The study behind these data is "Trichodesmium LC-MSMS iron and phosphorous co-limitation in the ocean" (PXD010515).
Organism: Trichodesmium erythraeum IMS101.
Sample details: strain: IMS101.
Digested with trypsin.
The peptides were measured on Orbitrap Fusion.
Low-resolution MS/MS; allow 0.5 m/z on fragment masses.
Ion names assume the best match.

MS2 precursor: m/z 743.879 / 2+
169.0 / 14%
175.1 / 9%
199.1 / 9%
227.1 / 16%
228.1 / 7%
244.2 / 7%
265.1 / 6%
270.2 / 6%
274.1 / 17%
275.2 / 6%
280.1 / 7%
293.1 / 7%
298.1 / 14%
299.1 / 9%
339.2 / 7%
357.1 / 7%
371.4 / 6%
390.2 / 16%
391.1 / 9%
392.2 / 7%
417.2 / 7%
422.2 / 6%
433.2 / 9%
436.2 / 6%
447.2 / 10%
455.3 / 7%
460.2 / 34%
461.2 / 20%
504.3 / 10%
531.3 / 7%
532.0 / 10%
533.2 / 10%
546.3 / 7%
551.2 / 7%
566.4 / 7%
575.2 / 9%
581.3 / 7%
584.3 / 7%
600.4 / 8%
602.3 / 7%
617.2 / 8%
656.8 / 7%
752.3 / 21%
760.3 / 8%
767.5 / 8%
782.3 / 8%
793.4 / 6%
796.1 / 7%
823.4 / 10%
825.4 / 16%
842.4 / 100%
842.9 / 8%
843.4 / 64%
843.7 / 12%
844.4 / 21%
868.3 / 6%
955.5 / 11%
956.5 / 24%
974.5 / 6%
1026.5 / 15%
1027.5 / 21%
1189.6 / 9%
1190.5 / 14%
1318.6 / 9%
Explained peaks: 175.1 y1 +R, 274.1 y2 +V, 460.2 y4 +GE, 575.2 y5 +D, 842.4 y8 +PGL, 955.5 y9 +L, 1026.5 y10 +A, 1189.6 y11 +Y, 1318.6 y12 +E, 169.0 b2 +AP, 298.1 b3 +E, 461.2 b4 +Y, 1027.5 b10, 825.4 y8-NH3, 280.1 b3-H2O, 270.2 a3, 433.2 a4, 504.3 a5, 617.2 a6
Suggested sequence: APEYALPGLDGEVR
Confidence: 99%
Modifications: none; Intensity explained: 42%; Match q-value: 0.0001; Protein: GTPase Obg (obg, Q10XA1); Position in protein: 137-150; Taxon: Trichodesmium erythraeum; Neutral mass: 1485.743 Da; Order taken from the database: A1-P2, P7-L9, G11-E12